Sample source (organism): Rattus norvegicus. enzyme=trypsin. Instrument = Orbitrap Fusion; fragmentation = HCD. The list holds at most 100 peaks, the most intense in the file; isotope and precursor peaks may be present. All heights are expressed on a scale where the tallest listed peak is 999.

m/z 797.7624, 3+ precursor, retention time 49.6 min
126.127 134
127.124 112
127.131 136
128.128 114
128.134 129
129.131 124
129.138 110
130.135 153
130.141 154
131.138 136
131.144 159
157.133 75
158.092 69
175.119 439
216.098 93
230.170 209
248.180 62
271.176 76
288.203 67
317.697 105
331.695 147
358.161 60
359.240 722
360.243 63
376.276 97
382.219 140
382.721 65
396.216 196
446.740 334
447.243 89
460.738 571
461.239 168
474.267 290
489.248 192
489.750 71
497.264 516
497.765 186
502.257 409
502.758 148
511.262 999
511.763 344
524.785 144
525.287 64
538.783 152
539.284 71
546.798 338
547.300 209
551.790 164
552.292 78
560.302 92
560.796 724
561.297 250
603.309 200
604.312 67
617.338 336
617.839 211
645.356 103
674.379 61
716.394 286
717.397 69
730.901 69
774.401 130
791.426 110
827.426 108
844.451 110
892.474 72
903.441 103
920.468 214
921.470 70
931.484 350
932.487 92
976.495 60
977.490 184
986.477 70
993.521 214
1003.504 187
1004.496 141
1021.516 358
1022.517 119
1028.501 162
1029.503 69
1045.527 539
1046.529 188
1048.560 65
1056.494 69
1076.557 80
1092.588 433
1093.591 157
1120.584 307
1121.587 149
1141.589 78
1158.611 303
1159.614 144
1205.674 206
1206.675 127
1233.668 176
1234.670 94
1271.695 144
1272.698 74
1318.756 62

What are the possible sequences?
[+229.1629]-RFEEETVLLNSQLEDAIR
Estimated probability: 99%
Lower-ranked matches: none

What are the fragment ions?
126.127 -> tag reporter, 127.124 -> tag reporter, 127.131 -> tag reporter, 128.128 -> tag reporter, 128.134 -> tag reporter, 129.131 -> tag reporter, 129.138 -> tag reporter, 130.135 -> tag reporter, 130.141 -> tag reporter, 131.138 -> tag reporter, 131.144 -> tag reporter, 158.092 -> y1-NH3, 175.119 -> y1, 216.098 -> SQ internal, 230.170 -> cleaved tag, 271.176 -> y2-NH3, 288.203 -> y2, 331.695 -> b3 2+, 358.161 -> LED internal, 359.240 -> y3, 360.243 -> y3 iso1, 396.216 -> b4 2+, 460.738 -> b5 2+, 461.239 -> b5 2+ iso1, 474.267 -> y4, 502.257 -> b6-H2O 2+, 502.758 -> b6-H2O 2+ iso1, 511.262 -> b6 2+, 511.763 -> b6 2+ iso1, 551.790 -> b7-H2O 2+, 552.292 -> b7-H2O 2+ iso1, 560.796 -> b7 2+, 561.297 -> b7 2+ iso1, 603.309 -> y5, 604.312 -> y5 iso1, 617.338 -> b8 2+, 617.839 -> b8 2+ iso1, 645.356 -> b3-NH3, 716.394 -> y6, 717.397 -> y6 iso1, 730.901 -> b10 2+, 774.401 -> b4-NH3, 791.426 -> b4, 827.426 -> y7-NH3, 844.451 -> y7, 892.474 -> a5, 903.441 -> b5-NH3, 920.468 -> b5, 921.470 -> b5 iso1, 931.484 -> y8, 932.487 -> y8 iso1, 993.521 -> a6, 1003.504 -> y17 2+, 1021.516 -> b6, 1022.517 -> b6 iso1, 1028.501 -> y9-NH3, 1029.503 -> y9-NH3 iso1, 1045.527 -> y9, 1046.529 -> y9 iso1, 1092.588 -> a7, 1093.591 -> a7 iso1, 1120.584 -> b7, 1121.587 -> b7 iso1, 1141.589 -> y10-NH3, 1158.611 -> y10, 1159.614 -> y10 iso1, 1205.674 -> a8, 1206.675 -> a8 iso1, 1233.668 -> b8, 1234.670 -> b8 iso1, 1271.695 -> y11, 1272.698 -> y11 iso1

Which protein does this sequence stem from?
BICD cargo adaptor 1 (Bicd1, A0A8I5ZKI9), residues 205 to 222.

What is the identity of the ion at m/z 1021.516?
At m/z 1021.516 the ion is b6, which denotes the first 6 residues (RFEEET), charge 1+.

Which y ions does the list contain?
y1, y2, y3, y4, y5, y6, y7, y8, y9, y10, y11 and y17.

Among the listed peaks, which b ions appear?
b3, b4, b5, b6, b7, b8 and b10.